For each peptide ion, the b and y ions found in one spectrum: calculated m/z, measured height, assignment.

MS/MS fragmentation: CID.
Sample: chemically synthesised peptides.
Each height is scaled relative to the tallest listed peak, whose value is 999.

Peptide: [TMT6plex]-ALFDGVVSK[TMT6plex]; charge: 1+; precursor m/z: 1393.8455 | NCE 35
```text
(414.291,20) b2
(463.308,110) y2
(561.360,70) b3
(562.376,150) y3
(661.445,20) y4
(676.387,649) b4
(718.466,999) y5
(733.408,170) b5
(832.477,420) b6
(833.493,130) y6
(931.545,470) b7
(980.561,140) y7
(1018.577,170) b8
(1093.646,200) y8
```

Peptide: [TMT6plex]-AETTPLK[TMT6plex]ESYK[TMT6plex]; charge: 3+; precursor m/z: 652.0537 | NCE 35
```text
(188.642,20) y1++
(301.207,190) b1
(313.689,20) y3++
(376.276,250) y1
(430.250,420) b2
(531.298,240) b3
(539.339,240) y2
(556.839,340) y5++
(600.374,889) b7++
(613.381,40) y6++
(626.371,579) y3
(632.345,440) b4
(661.908,999) y7++
(664.895,619) b8++
(708.411,270) b9++
(712.432,350) y8++
(755.414,370) y4
(762.956,529) y9++
(789.943,250) b10++
(827.477,609) y10++
(842.482,110) b6
(1112.672,40) y5
(1199.740,10) b7
(1225.756,10) y6
(1322.808,90) y7
(1328.783,20) b8
(1423.856,20) y8
```

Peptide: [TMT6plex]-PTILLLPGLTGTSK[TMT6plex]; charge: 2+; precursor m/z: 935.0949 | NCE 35
```text
(376.276,20) y1
(428.271,60) b2
(463.308,30) y2
(541.355,140) b3
(564.355,20) y3
(621.377,50) y4
(654.439,300) b4
(722.425,70) y5
(767.523,549) b5
(835.509,30) y6
(880.607,599) b6
(892.530,60) y7
(989.583,999) y8
(1034.681,10) b8
(1102.667,230) y9
(1147.765,20) b9
(1215.751,130) y10
(1248.813,10) b10
(1328.835,100) y11
(1441.919,20) y12
```

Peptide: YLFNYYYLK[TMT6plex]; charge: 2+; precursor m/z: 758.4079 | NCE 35
```text
(277.155,70) b2
(376.276,769) y1
(424.223,60) b3
(489.360,699) y2
(538.266,110) b4
(546.800,50) y6++
(620.334,330) y7++
(652.423,959) y3
(676.876,60) y8++
(701.329,420) b5
(815.486,999) y4
(864.393,210) b6
(978.550,300) y5
(1027.456,130) b7
(1092.593,250) y6
(1140.540,200) b8
(1239.661,100) y7
```

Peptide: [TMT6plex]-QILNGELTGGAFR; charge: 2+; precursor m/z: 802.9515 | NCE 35
```text
(358.229,904) b1
(393.224,190) y3
(450.246,95) y4
(471.313,761) b2
(507.267,238) y5
(584.397,761) b3
(608.315,190) y6
(698.440,476) b4
(721.399,666) y7
(755.461,143) b5
(850.442,95) y8
(884.504,666) b6
(907.463,666) y9
(997.588,333) b7
(1021.506,714) y10
(1098.636,380) b8
(1134.590,999) y11
(1155.657,95) b9
(1212.679,143) b10
(1247.674,856) y12
(1283.716,190) b11
(1430.784,285) b12
```

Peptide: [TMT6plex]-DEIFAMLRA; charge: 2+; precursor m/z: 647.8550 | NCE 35
```text
(246.156,22) y2
(345.197,337) b1
(354.697,11) y6++
(359.240,34) y3
(411.239,11) y7++
(474.240,460) b2
(475.760,34) y8++
(490.281,90) y4
(561.318,213) y5
(587.324,337) b3
(603.331,999) b8++
(708.386,236) y6
(734.392,314) b4
(805.429,651) b5
(821.470,427) y7
(936.470,539) b6
(950.513,348) y8
(1049.554,168) b7
```

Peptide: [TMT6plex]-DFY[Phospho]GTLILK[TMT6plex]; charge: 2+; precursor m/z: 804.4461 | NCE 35
```text
(345.197,180) b1
(358.268,30) y4++
(376.276,999) y1
(408.791,20) y5++
(489.360,559) y2
(492.266,100) b2
(558.817,60) y7++
(602.444,240) y3
(632.351,60) y8++
(715.528,260) y4
(735.295,190) b3
(792.317,519) b4
(816.576,60) y5
(873.597,140) y6
(893.364,150) b5
(1006.448,220) b6
(1116.627,70) y7
(1119.532,420) b7
(1232.617,490) b8
(1263.695,180) y8
```

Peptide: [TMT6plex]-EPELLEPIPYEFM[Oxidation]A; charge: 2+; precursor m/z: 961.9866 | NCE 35
```text
(359.213,20) b1
(384.159,40) y3
(513.201,20) y4
(585.308,30) b3
(698.392,50) b4
(773.317,959) y6
(811.476,300) b5
(940.519,490) b6
(983.454,320) y8
(1112.497,200) y9
(1150.656,999) b8
(1225.581,20) y10
(1338.665,10) y11
(1410.772,60) b10
(1539.814,60) b11
(1564.760,20) y13
(1686.883,30) b12
```

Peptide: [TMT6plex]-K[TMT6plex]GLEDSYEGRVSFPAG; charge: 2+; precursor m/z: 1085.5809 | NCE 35
```text
(587.428,130) b1
(644.450,40) b2
(690.874,40) b8++
(719.385,40) b9++
(733.399,20) y7
(757.534,70) b3
(790.421,400) y8
(792.370,20) y15++
(797.435,150) b10++
(846.970,90) b11++
(886.576,150) b4
(890.486,110) b12++
(919.463,50) y9
(964.020,240) b13++
(1001.603,999) b5
(1012.546,60) b14++
(1048.065,150) b15++
(1088.635,10) b6
(1169.559,969) y11
(1251.698,40) b7
(1284.585,120) y12
(1380.741,220) b8
(1413.628,40) y13
(1437.763,20) b9
(1526.712,20) y14
(1583.734,130) y15
(1927.033,10) b13
```

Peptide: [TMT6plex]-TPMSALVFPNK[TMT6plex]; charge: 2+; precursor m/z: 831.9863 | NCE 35
```text
(331.218,260) b1
(376.276,150) y1
(473.800,30) y6++
(490.319,40) y2
(559.311,50) b3
(587.371,999) y3
(618.355,10) y9++
(646.343,100) b4
(666.881,50) y10++
(717.380,350) b5
(734.440,689) y4
(833.508,10) y5
(929.533,509) b7
(946.592,140) y6
(1017.629,70) y7
(1076.601,450) b8
(1104.661,80) y8
(1235.702,20) y9
(1287.697,40) b10
(1332.755,509) y10
```

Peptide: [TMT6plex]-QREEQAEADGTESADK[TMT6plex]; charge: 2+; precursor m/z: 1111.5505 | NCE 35
```text
(376.276,260) y1
(491.303,30) y2
(514.330,20) b2
(562.340,20) y3
(643.372,60) b3
(649.372,100) y4
(772.415,90) b4
(778.414,20) y5
(787.368,10) b12++
(879.462,20) y6
(900.474,30) b5
(923.916,240) b15++
(932.940,30) y15++
(936.484,819) y7
(971.511,30) b6
(1051.510,40) y8
(1100.553,60) b7
(1122.548,50) y9
(1171.590,40) b8
(1251.590,20) y10
(1286.617,999) b9
(1322.627,20) y11
(1444.687,10) b11
(1450.686,40) y12
(1573.729,70) b12
(1579.729,20) y13
(1731.798,10) b14
(1846.825,340) b15
(1864.872,20) y15
```